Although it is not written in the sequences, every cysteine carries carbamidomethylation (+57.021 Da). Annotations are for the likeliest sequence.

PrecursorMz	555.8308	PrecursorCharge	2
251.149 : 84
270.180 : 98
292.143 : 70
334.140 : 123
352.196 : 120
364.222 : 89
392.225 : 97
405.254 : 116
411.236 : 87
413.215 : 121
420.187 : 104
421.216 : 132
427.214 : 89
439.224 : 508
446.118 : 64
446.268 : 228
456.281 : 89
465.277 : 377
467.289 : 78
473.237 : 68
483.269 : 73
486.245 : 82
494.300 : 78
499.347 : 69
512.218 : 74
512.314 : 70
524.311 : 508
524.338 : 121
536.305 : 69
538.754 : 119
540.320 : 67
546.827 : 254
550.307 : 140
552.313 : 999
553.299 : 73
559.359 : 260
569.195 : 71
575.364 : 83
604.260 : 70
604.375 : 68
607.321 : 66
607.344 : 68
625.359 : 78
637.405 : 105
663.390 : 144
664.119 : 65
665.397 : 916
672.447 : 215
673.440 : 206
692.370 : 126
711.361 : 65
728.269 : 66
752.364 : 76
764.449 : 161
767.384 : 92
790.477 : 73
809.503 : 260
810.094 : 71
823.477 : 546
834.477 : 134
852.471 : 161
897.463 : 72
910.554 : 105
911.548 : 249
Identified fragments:
- internal LTH, 352.196
- y6(2+), 405.254
- a4, 411.236
- b4-H2O, 421.216
- b4, 439.224
- y3, 446.268
- y8(2+), 512.314
- precursor-H2O(2+), 546.827
- b5, 552.313
- y4, 559.359
- a6, 637.405
- b6, 665.397
- y5, 672.447
- y6, 809.503
- y7, 910.554
Call: SLTHLLWLK
Chance of being right: 90%
Modifications: none
Formula: C54H87N13O12
Intensity explained: 43%
Source protein: Leucine-rich repeat-containing protein 23 (Lrrc23, O35125)
Location: 108-116
Species: Mus musculus
Neutral mass: 1109.647 Da
Order not shown by the fragments: W7-K9

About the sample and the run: The biological material was derived from Mus musculus. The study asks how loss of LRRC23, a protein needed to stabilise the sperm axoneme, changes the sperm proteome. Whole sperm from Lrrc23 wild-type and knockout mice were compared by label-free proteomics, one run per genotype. Sample conditions: material: sperm; genotype: wild type; extract: urea lysate, trypsin digest. The proteins underwent trypsin digestion. Instrument used: timsTOF Pro.